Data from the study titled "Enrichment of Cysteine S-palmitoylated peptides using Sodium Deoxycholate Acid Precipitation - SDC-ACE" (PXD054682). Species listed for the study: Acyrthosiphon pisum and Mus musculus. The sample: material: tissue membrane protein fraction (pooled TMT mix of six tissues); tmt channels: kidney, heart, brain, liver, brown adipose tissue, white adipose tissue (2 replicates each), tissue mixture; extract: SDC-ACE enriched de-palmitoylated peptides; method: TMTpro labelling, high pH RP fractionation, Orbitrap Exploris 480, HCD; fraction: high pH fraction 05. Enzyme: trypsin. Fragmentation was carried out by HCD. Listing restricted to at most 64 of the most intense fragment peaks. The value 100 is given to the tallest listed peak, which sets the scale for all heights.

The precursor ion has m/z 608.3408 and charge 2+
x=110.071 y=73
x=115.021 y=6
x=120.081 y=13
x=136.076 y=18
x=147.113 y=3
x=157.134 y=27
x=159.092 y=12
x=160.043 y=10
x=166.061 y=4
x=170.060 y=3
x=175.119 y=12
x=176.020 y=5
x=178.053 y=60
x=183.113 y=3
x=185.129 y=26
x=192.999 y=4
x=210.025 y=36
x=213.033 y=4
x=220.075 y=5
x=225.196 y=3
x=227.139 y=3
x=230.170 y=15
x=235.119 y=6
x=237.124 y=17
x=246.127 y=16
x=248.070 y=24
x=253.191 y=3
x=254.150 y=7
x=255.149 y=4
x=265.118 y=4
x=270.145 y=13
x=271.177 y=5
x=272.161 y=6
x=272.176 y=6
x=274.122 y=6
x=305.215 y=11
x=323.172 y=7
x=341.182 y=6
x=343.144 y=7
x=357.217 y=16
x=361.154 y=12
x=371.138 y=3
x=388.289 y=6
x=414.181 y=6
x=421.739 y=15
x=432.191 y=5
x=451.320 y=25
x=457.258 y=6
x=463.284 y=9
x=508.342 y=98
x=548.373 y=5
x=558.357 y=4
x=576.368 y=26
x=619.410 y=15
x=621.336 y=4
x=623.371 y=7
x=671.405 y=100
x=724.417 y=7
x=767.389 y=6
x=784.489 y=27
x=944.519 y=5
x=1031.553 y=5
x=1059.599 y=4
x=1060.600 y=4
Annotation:
451.32 → y1
508.34 → y2
671.41 → y3
784.49 → y4
944.52 → y5
1031.55 → y6
185.13 → b2
272.16 → b3
432.19 → b4
254.15 → b3-H2O
414.18 → b4-H2O
157.13 → a2
343.14 → LSC(+57.02)-H2O internal
361.15 → LSC(+57.02) internal
136.08 → immonium Y
305.22 → tag ion
Ranking: {"ALSC(+57.02)LYGK(+304.21)": 0.99}
Error: +1.4 ppm; Matched intensity: 42%; Bond coverage: 6 of 7; Protein's organism: Mus musculus